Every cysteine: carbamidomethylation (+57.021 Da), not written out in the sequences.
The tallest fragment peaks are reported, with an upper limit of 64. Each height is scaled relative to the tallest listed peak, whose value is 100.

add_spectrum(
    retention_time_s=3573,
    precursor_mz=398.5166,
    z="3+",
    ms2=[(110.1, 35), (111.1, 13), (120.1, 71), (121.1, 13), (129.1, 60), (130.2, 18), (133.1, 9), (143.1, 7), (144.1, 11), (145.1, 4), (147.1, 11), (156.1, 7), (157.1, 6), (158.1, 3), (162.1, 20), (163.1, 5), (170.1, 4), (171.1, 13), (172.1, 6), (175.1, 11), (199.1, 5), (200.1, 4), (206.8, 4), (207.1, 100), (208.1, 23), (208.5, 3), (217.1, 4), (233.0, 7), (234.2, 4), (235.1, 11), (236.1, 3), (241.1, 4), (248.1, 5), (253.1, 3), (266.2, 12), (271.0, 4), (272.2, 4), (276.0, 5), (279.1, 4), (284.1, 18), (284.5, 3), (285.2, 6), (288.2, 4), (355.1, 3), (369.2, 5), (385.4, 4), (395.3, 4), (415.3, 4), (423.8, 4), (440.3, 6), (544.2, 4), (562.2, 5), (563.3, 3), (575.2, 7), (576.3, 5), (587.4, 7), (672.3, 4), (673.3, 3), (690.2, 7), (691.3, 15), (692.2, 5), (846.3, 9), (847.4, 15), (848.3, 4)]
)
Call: SFLGVDCMHK
Estimated probability: 99%
Modifications: only the fixed ones; Formula: C51H80N14O15S2; Calculated monoisotopic mass: 1192.5369 Da; Intensity explained: 50%; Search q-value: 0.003; From protein: T-complex protein 1 subunit epsilon (AB1Y20_000202, A0AB34K7T6); Residues: 481-490; Order taken from the database: S1-F2, G4-V5, C7-M8
Explained peaks: 110.1 [Imm-H], 120.1 [Imm-F], 129.1 [y1-H2O], 147.1 [y1], 207.1 [a2], 235.1 [b2], 266.2 [y2-H2O], 284.1 [y2], 423.8 [y7++], 575.2 [y4], 690.2 [y5], 846.3 [y7]

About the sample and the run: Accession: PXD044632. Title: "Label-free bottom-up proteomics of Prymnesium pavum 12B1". The sample originates from Prymnesium parvum. Sample conditions: strain: 12B1; material: lyophilized cell pellet; extract: tryptic peptides (urea/SDS lysate). Protease: trypsin. Setup: Orbitrap Fusion, HCD. Fragment m/z values are accurate only to about 0.5.